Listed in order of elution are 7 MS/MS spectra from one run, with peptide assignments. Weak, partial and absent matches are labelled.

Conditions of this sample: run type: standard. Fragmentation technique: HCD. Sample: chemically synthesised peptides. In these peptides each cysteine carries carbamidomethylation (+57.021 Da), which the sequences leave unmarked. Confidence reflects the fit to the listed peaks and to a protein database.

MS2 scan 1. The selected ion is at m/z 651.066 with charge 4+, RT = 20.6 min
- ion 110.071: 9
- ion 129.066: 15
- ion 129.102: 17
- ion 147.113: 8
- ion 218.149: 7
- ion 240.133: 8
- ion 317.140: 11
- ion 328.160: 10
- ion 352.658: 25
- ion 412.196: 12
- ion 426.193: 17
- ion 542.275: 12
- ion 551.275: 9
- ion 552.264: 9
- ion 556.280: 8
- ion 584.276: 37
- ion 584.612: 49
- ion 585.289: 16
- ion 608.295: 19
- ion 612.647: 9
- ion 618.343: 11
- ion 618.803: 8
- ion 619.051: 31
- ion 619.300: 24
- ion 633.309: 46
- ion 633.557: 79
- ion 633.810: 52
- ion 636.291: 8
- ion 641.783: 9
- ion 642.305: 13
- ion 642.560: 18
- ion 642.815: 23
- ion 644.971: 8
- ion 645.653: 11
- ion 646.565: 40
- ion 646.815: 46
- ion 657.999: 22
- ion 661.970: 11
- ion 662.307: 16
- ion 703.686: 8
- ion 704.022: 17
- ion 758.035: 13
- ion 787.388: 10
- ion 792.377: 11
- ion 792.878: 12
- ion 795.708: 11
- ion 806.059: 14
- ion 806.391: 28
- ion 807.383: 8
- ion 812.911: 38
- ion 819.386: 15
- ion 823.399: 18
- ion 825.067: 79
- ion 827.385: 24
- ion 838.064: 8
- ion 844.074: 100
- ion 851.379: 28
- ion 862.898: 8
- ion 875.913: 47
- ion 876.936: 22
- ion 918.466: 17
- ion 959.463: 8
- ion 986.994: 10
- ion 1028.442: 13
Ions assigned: 147.113 (y1) | 218.149 (y2) | 618.343 (y6) | 657.999 (y19(3+)) | 703.686 (y20(3+)) | 758.035 (y21(3+)) | 806.059 (y23(3+)) | 825.067 (y24(3+)) | 619.051 (y24(4+)) | 844.074 (y25(3+)) | 633.309 (y25(4+)) | 129.066 (b2) | 585.289 (b18(3+)) | 661.970 (b20(3+)) | 129.102 (y1-18) | 959.463 (y9-17) | 646.565 (precursor-18(4+)) | 646.815 (precursor-17(4+)) | 110.071 (imm. H) | 619.300 (y24(4+) isotope) | 633.557 (y25(4+) isotope) | 633.810 (y25(4+) 2nd isotope) | 662.307 (b20(3+) isotope) | 704.022 (y20(3+) isotope) | 806.391 (y23(3+) isotope)
Match: AGGGSYHHSSAFRPVGGKDDAESLAK
Certainty: fairly high, 90%

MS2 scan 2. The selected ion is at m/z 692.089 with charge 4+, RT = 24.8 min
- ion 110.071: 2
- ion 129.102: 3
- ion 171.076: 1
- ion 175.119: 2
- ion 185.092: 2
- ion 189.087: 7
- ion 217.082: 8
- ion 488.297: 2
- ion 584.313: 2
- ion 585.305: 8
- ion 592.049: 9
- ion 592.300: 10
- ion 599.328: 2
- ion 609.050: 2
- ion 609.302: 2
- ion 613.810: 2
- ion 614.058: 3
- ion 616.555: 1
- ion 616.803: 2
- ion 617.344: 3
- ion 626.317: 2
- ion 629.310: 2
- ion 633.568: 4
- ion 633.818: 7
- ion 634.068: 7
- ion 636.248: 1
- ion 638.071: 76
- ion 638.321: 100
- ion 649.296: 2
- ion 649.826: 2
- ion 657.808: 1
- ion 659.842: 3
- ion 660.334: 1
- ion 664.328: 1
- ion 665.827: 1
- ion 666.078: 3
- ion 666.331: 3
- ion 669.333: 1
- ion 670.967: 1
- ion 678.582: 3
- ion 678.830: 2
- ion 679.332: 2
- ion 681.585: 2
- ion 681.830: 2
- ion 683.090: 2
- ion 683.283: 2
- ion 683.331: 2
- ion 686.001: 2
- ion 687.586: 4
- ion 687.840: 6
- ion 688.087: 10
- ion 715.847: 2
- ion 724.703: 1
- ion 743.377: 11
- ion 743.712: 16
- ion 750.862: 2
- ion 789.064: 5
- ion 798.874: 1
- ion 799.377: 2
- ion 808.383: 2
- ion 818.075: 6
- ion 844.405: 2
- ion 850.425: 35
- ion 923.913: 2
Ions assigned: 175.119 (y1) | 585.305 (y11(2+)) | 649.826 (y12(2+)) | 750.862 (y14(2+)) | 743.377 (y21(3+)) | 789.064 (y22(3+)) | 818.075 (y23(3+)) | 613.810 (y23(4+)) | 850.425 (y24(3+)) | 638.071 (y24(4+)) | 217.082 (b2) | 798.874 (b15(2+)) | 799.377 (y15-17(2+)) | 189.087 (a2) | 687.586 (precursor-18(4+)) | 110.071 (imm. H) | 614.058 (y23(4+) isotope) | 638.321 (y24(4+) isotope) | 687.840 (precursor-18(4+) isotope) | 688.087 (precursor-18(4+) 2nd isotope) | 743.712 (y21(3+) isotope)
Match: SEPSHGSLRISNAMEPATERPSAGQR
Certainty: fairly high, 90%

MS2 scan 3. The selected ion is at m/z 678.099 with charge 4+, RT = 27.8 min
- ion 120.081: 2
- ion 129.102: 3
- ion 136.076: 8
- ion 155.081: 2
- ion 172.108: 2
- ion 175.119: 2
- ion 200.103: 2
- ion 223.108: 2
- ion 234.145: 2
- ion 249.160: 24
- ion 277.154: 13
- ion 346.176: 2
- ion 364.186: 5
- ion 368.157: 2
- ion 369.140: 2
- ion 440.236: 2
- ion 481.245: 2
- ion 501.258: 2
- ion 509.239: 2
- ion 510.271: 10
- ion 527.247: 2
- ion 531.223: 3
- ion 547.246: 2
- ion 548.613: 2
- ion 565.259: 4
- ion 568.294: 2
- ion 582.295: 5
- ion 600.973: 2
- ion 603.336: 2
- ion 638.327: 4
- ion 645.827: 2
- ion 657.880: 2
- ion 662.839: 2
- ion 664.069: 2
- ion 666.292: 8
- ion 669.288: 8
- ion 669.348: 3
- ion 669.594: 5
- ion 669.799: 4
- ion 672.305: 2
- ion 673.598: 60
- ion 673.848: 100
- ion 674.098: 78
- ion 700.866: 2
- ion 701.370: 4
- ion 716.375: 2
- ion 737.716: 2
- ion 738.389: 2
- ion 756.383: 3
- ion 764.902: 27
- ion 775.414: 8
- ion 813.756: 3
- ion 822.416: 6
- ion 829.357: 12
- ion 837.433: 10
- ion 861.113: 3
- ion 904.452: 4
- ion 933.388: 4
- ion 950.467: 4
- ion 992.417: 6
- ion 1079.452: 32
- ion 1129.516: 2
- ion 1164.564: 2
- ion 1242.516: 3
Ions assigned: 175.119 (y1) | 440.236 (y4) | 568.294 (y5) | 669.348 (y6) | 716.375 (y13(2+)) | 764.902 (y14(2+)) | 510.271 (y14(3+)) | 822.416 (y15(2+)) | 548.613 (y15(3+)) | 737.716 (y21(3+)) | 775.414 (y22(3+)) | 813.756 (y23(3+)) | 837.433 (y24(3+)) | 861.113 (y25(3+)) | 200.103 (b2) | 368.157 (b4-18) | 369.140 (b4-17) | 481.245 (b5-18) | 638.327 (b6-17) | 950.467 (b10-17) | 1164.564 (b12-17) | 582.295 (b12-18(2+)) | 172.108 (a2) | 673.598 (precursor-18(4+)) | 673.848 (precursor-17(4+)) | 155.081 (PG internal) | 527.247 (PGGTVD internal) | 136.076 (imm. Y) | 674.098 (precursor-17(4+) isotope)
Match: QAADLRPGGTVDPYARVSVSTQAGHR
Certainty: high, 99%

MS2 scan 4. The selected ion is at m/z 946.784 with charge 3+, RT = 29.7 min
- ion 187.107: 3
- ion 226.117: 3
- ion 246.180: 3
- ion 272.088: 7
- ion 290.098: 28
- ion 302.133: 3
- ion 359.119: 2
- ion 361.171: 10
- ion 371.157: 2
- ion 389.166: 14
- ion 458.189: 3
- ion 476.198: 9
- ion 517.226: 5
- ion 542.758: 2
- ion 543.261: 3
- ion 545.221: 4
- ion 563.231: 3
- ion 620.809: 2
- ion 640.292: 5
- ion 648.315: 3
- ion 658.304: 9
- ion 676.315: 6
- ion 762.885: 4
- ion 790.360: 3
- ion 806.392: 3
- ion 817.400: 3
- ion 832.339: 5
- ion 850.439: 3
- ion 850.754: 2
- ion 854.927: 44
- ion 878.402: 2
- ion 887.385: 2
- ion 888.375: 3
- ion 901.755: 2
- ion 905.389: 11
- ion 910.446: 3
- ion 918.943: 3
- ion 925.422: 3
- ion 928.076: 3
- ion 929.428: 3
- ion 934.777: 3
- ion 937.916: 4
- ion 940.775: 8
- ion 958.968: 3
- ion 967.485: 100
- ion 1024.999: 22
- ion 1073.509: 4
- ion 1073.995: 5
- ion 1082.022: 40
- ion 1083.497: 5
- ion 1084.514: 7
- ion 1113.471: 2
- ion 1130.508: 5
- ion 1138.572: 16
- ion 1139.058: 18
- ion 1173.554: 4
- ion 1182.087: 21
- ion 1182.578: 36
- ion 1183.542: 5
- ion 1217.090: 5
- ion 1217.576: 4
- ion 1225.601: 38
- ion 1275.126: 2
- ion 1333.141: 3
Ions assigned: 246.180 (y2) | 1084.514 (y9) | 542.758 (y9(2+)) | 620.809 (y10(2+)) | 762.885 (y13(2+)) | 806.392 (y14(2+)) | 854.927 (y15(2+)) | 918.943 (y16(2+)) | 967.485 (y17(2+)) | 1024.999 (y18(2+)) | 1082.022 (y19(2+)) | 1138.572 (y20(2+)) | 1182.087 (y21(2+)) | 1225.601 (y22(2+)) | 1275.126 (y23(2+)) | 290.098 (b3) | 389.166 (b4) | 476.198 (b5) | 563.231 (b6) | 676.315 (b7) | 790.360 (b8) | 905.389 (b9) | 1130.508 (b11) | 910.446 (y16-17(2+)) | 958.968 (y17-17(2+)) | 1073.509 (y19-17(2+)) | 1173.554 (y21-17(2+)) | 1217.090 (y22-17(2+)) | 272.088 (b3-18) | 371.157 (b4-18) | 458.189 (b5-18) | 545.221 (b6-18) | 658.304 (b7-18) | 887.385 (b9-18) | 888.375 (b9-17) | 1113.471 (b11-17) | 361.171 (a4) | 648.315 (a7) | 940.775 (precursor-18(3+)) | 187.107 (VS internal) | 226.117 (PQ internal) | 302.133 (SDV internal) | 543.261 (y9(2+) isotope) | 1182.578 (y21(2+) isotope)
Match: SSDVSSLNDPQPSGNLRPPQEEEEVK
Certainty: high, 99%

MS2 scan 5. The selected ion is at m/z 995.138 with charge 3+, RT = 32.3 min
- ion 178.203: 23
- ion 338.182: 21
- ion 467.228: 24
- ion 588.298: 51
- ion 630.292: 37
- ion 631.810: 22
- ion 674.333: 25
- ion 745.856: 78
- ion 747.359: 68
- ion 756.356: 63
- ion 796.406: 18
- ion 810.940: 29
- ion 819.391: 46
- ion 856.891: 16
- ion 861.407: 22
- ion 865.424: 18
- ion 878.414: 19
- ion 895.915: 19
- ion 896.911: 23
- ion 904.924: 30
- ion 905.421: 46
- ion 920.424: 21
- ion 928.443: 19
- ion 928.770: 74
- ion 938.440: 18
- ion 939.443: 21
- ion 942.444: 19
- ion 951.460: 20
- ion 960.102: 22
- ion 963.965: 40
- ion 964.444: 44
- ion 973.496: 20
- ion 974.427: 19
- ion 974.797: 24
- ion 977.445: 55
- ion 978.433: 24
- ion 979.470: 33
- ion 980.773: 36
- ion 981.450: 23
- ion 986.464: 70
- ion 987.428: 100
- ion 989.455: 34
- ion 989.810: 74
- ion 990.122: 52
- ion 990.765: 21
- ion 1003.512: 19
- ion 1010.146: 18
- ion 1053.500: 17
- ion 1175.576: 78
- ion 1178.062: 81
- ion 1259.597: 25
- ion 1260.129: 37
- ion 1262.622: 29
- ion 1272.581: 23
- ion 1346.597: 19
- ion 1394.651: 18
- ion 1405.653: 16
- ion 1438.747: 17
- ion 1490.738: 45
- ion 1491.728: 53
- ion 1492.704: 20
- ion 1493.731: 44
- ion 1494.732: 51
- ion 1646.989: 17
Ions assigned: 878.414 (y8) | 979.470 (y9) | 1175.576 (y11) | 588.298 (y11(2+)) | 1262.622 (y12) | 631.810 (y12(2+)) | 745.856 (y14(2+)) | 819.391 (y15(2+)) | 928.443 (y24(3+)) | 338.182 (b3) | 467.228 (b4) | 630.292 (b5) | 1493.731 (b12) | 747.359 (b12(2+)) | 861.407 (b14(2+)) | 904.924 (b15(2+)) | 1053.500 (b18(2+)) | 895.915 (b15-18(2+)) | 989.455 (precursor-17(3+)) | 905.421 (b15(2+) isotope) | 1494.732 (b12 isotope)
Match: SIHEYPKYQAEFPMSPVTSAHSGTYR
Certainty: fairly high, 90%

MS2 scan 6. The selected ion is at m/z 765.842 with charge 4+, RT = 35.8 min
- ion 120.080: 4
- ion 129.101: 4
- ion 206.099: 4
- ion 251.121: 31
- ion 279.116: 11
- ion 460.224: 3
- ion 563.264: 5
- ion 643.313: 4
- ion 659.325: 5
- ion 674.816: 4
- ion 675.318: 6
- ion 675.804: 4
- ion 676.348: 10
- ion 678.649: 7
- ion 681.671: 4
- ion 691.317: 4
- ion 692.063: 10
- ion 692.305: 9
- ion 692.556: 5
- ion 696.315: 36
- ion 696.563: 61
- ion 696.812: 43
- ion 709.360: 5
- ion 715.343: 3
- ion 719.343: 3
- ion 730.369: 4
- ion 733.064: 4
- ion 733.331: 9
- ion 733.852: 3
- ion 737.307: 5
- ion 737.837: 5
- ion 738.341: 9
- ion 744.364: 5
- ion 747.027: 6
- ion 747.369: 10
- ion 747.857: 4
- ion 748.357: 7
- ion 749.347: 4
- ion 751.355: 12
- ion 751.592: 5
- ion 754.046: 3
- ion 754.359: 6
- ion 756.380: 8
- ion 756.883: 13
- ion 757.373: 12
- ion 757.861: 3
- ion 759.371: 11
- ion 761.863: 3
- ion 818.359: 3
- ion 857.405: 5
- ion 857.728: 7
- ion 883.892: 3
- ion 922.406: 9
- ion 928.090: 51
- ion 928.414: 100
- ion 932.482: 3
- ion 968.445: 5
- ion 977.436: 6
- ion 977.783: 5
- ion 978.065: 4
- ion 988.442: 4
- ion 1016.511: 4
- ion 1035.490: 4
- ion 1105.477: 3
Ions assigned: 460.224 (y4) | 1016.511 (y9) | 928.090 (y24(3+)) | 696.315 (y24(4+)) | 279.116 (b2) | 251.121 (a2) | 120.080 (imm. F) | 696.563 (y24(4+) isotope) | 696.812 (y24(4+) 2nd isotope)
Match: MFPDNAENEDDKQIEHMTVENINGNR
Certainty: low, 60%
Next best: something unlisted (low, 40%)

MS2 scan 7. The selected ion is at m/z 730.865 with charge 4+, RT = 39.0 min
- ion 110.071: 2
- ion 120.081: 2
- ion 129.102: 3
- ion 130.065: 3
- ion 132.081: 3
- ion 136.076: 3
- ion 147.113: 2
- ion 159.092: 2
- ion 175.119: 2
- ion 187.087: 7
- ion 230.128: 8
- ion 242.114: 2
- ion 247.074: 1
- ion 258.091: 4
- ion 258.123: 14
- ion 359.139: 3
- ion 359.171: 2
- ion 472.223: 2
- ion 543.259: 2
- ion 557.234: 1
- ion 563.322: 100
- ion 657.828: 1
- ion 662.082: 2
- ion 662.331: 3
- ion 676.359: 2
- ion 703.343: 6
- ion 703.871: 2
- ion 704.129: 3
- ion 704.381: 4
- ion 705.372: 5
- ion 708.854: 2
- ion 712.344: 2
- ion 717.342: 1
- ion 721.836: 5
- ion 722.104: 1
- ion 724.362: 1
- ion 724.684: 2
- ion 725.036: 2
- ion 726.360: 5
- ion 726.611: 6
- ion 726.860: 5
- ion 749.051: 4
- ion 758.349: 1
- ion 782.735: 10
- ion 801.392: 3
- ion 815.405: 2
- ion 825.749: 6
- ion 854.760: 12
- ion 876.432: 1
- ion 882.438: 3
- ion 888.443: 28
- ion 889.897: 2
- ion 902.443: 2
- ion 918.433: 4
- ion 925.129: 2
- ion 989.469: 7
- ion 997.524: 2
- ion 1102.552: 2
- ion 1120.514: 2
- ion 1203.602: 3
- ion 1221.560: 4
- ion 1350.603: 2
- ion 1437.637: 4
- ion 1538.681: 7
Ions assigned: 175.119 (y1) | 563.322 (y10(2+)) | 676.359 (y18(3+)) | 705.372 (y19(3+)) | 749.051 (y20(3+)) | 782.735 (y21(3+)) | 825.749 (y22(3+)) | 854.760 (y23(3+)) | 888.443 (y24(3+)) | 258.123 (b2) | 359.171 (b3) | 557.234 (b5-18) | 889.897 (b16-17(2+)) | 230.128 (a2) | 726.360 (precursor-18(4+)) | 726.611 (precursor-17(4+)) | 159.092 (imm. W) | 726.860 (precursor-17(4+) isotope)
Match: AWTSETMSTPLMRTSDPGERPSLLTR
Certainty: fairly high, 90%